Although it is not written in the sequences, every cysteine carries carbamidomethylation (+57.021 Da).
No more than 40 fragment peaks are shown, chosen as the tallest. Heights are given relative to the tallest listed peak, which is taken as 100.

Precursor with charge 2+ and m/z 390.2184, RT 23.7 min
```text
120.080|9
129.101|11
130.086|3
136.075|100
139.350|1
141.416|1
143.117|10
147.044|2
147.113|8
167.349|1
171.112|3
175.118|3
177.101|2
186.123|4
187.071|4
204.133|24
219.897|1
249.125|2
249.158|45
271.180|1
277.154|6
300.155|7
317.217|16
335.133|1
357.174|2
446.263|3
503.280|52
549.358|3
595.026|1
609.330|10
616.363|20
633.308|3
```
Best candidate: YLGEIGK
P(correct): 0.99
Elemental formula: C36H58N8O11 | Calculated mass: 778.4225 Da | Error: -0.3 ppm | Explained intensity: 88% | Cleavages seen: 6 of 6 | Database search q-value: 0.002 | Organism: Caenorhabditis elegans | Observed mass: 778.422 Da | Residues the ladder does not order: none
Peak assignments:
- 129.101: y1-H2O+
- 130.086: y1-NH3+
- 136.075: immonium Y
- 143.117: internal LG-CO
- 147.113: y1+
- 171.112: internal LG
- 186.123: y2-H2O+
- 187.071: internal GE
- 204.133: y2+
- 249.158: a2+
- 277.154: b2+
- 300.155: internal LGE
- 317.217: y3+
- 357.174: internal GEIG
- 446.263: y4+
- 503.280: y5+
- 616.363: y6+

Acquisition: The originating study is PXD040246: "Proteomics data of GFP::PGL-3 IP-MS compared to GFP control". This sample is of Caenorhabditis elegans origin. Experimental condition: material: embryos; treatment: heat stress (26 °C); extract: GFP-Trap immunoprecipitation. The protease here was trypsin. The fragmentation method was HCD, and the measurements were made on Orbitrap Exploris 480.